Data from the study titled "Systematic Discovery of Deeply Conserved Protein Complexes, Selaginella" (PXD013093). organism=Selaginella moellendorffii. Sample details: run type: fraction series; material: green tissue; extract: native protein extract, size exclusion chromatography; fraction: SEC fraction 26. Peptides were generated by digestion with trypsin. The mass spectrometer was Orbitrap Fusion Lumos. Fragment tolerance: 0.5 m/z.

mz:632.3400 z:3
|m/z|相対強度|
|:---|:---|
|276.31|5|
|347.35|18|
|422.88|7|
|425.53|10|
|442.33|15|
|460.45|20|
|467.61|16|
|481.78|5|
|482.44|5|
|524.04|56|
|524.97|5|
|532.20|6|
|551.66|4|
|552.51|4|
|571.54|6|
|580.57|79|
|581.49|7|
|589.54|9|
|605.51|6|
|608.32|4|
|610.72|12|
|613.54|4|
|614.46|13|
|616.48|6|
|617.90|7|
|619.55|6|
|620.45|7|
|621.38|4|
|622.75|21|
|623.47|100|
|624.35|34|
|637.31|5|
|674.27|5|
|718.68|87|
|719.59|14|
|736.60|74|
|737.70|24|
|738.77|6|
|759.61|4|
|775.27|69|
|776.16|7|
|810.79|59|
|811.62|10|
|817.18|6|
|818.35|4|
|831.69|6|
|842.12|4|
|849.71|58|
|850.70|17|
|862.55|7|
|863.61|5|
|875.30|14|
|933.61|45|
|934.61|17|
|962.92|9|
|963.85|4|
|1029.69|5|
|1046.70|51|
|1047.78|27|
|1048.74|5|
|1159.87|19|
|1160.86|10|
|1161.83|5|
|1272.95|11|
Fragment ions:
276.31 y2
347.35 y3
460.45 y4
623.47 y5
736.60 y6
849.71 y7
425.53 y7++
442.33 b4
862.55 b8
933.61 b9
467.61 b9++
1046.70 b10
524.04 b10++
580.57 b11++
1272.95 b12
718.68 b13++
775.27 b14++
810.79 b15++
875.30 b16++
605.51 y5-H2O
831.69 y7-H2O
422.88 b8-H2O++
589.54 b5 or y11++
1159.87 b11 or y11-H2O
624.35 y5 isotope
737.70 y6 isotope
850.70 y7 isotope
863.61 b8 isotope
934.61 b9 isotope
1047.78 b10 isotope
Match: PMNVFESGAILLYLAEK - high, 99%
Mods: none
Formula: C88H139N19O25S
Monoisotopic mass: 1893.9910 Da
Mass error: +3.8 ppm
Explained intensity: 81%